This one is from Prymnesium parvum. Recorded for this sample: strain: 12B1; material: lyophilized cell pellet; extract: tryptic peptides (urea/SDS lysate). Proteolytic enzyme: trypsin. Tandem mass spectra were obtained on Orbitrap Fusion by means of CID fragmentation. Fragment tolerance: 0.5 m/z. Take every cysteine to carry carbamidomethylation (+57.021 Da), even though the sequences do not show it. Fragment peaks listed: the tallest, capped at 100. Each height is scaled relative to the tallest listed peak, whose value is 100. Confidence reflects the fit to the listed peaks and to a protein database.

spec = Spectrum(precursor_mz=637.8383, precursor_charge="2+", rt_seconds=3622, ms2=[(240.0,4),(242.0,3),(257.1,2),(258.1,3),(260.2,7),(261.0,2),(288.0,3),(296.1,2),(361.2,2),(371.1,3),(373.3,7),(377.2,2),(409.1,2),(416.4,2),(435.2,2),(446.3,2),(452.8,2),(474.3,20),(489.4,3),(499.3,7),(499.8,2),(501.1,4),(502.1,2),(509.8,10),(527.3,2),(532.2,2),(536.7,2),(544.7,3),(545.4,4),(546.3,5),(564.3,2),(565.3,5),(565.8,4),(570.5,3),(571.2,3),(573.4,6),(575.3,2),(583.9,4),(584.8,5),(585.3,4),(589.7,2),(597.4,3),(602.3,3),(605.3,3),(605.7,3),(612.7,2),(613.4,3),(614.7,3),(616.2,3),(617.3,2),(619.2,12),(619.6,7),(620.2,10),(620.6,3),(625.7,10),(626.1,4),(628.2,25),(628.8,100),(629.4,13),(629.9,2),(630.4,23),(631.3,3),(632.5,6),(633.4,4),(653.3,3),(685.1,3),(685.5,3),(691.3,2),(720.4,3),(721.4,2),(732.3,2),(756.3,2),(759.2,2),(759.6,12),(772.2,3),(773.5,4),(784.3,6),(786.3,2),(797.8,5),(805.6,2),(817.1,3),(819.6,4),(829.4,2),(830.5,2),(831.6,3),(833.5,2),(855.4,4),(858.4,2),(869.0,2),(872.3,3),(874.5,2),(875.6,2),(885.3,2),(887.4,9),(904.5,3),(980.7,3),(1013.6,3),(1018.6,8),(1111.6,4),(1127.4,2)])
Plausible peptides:
1. QQMQEGVTILK [secure, 99%]
Mods: none
Theoretical neutral mass: 1273.6700 Da
Explained intensity: 49%
From protein: Calmodulin (AB1Y20_001329, A0AB34KD48)
Stretches of unproven order: L10-K11
Labelled peaks: 628.8 (precursor-H2O++), 628.2 (b5-NH3), 630.4 (y6), 474.3 (y4), 759.6 (y7), 509.8 (y9++), 887.4 (y8), 1018.6 (y9), 499.3 (b4-NH3), 260.2 (y2), 373.3 (y3), 784.3 (b7-NH3), 573.4 (y5), 1111.6 (b10-NH3), 631.3 (y6 13C), 371.1 (b3-NH3), 613.4 (y6-NH3), 257.1 (b2)